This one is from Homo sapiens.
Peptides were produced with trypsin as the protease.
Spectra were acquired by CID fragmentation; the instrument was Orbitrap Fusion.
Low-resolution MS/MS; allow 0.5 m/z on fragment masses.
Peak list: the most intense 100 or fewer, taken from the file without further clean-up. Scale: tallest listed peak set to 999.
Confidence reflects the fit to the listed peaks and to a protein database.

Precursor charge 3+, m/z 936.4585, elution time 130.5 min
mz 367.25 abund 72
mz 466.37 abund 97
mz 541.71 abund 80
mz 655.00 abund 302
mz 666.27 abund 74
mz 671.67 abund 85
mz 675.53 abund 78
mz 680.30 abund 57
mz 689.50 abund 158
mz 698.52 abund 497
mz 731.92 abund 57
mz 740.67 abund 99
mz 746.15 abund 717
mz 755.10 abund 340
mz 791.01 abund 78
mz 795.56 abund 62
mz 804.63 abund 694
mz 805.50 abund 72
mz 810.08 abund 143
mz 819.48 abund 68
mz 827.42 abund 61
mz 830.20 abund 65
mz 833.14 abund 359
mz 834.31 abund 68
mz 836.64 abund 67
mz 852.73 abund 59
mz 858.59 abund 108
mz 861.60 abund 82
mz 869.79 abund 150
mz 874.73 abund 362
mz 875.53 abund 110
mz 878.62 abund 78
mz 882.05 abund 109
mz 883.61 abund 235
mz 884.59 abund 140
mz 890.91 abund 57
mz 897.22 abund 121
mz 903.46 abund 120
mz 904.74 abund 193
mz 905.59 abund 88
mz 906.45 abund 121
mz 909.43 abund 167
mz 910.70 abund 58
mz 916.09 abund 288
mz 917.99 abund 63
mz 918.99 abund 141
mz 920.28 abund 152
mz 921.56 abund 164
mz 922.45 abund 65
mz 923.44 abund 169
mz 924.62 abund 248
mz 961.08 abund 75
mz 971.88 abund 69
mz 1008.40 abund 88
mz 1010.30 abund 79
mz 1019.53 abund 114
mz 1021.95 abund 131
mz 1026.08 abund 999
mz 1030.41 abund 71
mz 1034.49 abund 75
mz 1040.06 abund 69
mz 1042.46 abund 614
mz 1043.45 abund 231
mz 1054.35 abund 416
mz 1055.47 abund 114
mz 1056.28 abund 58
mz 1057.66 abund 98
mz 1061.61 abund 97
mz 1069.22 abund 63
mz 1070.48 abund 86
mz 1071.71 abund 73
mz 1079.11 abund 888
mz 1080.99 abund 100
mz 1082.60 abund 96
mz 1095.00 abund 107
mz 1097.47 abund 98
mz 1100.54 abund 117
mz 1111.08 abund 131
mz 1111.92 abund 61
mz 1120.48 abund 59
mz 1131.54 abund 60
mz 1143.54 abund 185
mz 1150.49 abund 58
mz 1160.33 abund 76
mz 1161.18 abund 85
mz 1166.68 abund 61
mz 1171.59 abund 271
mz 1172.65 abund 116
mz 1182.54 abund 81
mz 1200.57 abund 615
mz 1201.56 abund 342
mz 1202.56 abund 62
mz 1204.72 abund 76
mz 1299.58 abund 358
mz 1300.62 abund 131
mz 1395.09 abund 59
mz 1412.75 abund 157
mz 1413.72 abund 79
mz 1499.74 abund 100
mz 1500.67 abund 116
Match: [+229.1629]-FFSSETTAAHSLVGTPYYMSPER
Chance of being right: 99%
Molecular formula: C124[13C]4H188N29[15N]O39S
Calculated monoisotopic mass: 2806.3475 Da
Precursor mass error: +2.2 ppm
Matched intensity: 47%
Bond coverage: 10 of 22
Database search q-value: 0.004
From protein: Serine/threonine-protein kinase Nek6 (NEK6, Q9HC98)
Location: 196-218
Organism: Homo sapiens
Precursor neutral mass: 2806.354 Da
Residues whose order the peaks leave open: F1-E5, T6-A8, P16-Y18, M19-R23
Marked peaks:
b12-H2O++	746.15
b13++	804.63
y10+	1200.57
y8+	1042.46
b11++	698.52
b15-H2O++	874.73
b14++	833.14
y11+	1299.58
y10+ iso1	1201.56
b12++	755.10
b10++	655.00
b9+	1171.59
b15++	883.61
y8+ iso1	1043.45
y9+	1143.54
b11-H2O++	689.50
y12+	1412.75
y14-H2O++	810.08
y11+ iso1	1300.62
b8+	1100.54
b9+ iso1	1172.65
y13+ iso1	1500.67
b18++	1095.00
y13+	1499.74
b8-H2O+	1082.60
y10-H2O+	1182.54
y12+ iso1	1413.72
b13-H2O++	795.56
b5+	827.42
b4-H2O+	680.30